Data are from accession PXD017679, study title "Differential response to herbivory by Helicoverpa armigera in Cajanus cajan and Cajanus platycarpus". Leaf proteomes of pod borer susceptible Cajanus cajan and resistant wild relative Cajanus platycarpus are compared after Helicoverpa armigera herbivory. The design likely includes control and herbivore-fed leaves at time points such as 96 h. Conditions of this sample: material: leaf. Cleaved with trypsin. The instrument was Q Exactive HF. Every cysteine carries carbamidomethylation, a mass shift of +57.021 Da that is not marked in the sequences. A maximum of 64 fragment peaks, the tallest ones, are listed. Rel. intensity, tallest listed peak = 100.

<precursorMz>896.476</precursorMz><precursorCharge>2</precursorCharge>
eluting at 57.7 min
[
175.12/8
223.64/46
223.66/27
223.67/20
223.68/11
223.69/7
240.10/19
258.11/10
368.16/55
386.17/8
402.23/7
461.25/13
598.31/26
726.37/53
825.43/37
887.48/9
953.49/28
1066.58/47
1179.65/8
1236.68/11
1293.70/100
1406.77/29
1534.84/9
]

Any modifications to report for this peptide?
The answer is no.

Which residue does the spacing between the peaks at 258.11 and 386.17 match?
A gap of 128.06 fits glutamine (Q), residue mass 128.06.

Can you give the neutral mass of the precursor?
Take the m/z, subtract 1.00728, multiply what remains by 2, and you get 1790.937 Da.

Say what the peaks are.
175.12 is y(1) +R, 461.25 is y(5), 598.31 is y(6) +H, 825.43 is y(9) +VGA, 953.49 is y(10) +Q, 1179.65 is y(12) +II, 1236.68 is y(13) +G, 1293.70 is y(14) +G, 1406.77 is y(15) +I, 1534.84 is y(16) +Q, 258.11 is b(2) +EQ, 386.17 is b(3) +Q, 1066.58 is b(10), 240.10 is b(2)-H2O, 368.16 is b(3)-H2O, 887.48 is precursor-H2O²⁺

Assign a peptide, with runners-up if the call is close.
EQQIGGIIQVGAHGTGAR (secure)